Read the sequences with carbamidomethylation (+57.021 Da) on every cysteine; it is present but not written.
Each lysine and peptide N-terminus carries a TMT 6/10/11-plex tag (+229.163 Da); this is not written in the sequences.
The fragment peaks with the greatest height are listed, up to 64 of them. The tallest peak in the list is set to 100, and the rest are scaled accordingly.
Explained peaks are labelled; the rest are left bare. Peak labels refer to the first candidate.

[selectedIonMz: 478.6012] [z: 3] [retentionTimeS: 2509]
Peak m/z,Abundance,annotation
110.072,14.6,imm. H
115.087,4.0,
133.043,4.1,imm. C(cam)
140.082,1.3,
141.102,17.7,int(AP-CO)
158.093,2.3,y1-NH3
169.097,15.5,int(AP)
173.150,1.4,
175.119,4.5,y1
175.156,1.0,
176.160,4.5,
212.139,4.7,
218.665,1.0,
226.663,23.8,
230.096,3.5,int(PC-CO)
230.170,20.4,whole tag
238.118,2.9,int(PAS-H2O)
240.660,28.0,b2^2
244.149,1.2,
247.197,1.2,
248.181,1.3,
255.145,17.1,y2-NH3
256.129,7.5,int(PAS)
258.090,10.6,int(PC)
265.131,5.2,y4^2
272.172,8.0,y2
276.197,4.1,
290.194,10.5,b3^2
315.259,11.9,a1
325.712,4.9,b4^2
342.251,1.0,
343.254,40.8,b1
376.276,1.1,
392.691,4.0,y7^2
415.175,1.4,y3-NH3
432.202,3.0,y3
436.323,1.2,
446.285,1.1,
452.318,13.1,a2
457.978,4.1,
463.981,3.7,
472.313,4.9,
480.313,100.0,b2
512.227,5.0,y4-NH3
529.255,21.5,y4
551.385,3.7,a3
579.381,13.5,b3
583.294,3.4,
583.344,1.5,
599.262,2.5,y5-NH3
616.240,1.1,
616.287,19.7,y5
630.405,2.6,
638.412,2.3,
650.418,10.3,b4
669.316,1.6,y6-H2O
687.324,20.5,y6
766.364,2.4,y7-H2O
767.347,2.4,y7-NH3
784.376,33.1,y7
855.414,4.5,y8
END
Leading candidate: IHVAPASPCPR
Conf.: very strong, 99%
Could also be: -
Modified residues: only the fixed ones
Share of listed intensity explained: 86%
Cleavages seen: 10 of 10
From protein: Rho GTPase-activating protein 30 (Arhgap30, Q640N3)
Protein's organism: Mus musculus
Precursor neutral mass: 1432.782 Da
Residues whose order the peaks leave open: none

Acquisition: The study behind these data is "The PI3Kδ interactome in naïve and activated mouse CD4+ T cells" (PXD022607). The sample derives from Mus musculus. Recorded for this sample: material: CD4+ T cell blasts; extract: streptavidin affinity purification; mixed: p110δ-AviTag vs control pull-down, unstimulated vs TCR-stimulated. Digestion of the proteins employed trypsin. Tandem mass spectra were obtained on Q Exactive Plus by means of HCD fragmentation.